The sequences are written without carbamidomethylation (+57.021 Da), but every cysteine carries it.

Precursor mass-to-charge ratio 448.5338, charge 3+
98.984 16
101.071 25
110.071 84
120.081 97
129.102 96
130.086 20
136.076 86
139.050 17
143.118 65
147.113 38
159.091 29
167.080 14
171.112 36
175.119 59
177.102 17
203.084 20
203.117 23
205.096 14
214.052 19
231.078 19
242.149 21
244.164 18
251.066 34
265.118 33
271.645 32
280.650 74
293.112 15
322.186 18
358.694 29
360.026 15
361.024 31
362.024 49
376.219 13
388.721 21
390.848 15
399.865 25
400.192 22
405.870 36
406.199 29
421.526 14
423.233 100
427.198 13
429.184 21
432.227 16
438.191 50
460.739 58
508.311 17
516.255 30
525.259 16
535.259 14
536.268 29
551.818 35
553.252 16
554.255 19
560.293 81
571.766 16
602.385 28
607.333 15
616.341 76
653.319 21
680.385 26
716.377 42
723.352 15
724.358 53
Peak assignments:
175.119: y1
322.186: y2
423.233: y3
560.293: y4
280.650: y4 2+
716.377: y6
358.694: y6 2+
432.227: y7 2+
460.739: y8 2+
525.259: y9 2+
203.117: y3-H2O 2+
271.645: y4-H2O 2+
516.255: y9-H2O 2+
231.078: b2-CH4SO
427.198: prec-CH4SO 3+
110.071: immonium H
120.081: immonium F
Best hit: M(ox)M(ox)EGFGVHTFR 0.99
Error: -0.2 ppm; Bonds covered: 8 of 10; Species: Bacillus atrophaeus; Observed mass: 1342.580 Da

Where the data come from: The sample analysed here came from Bacillus atrophaeus ATCC 9372. Sample details: strain: ATCC 9372; material: spores; extract: SDS-PAGE single band, trypsin digest. enzyme=trypsin. Run on Q Exactive HF.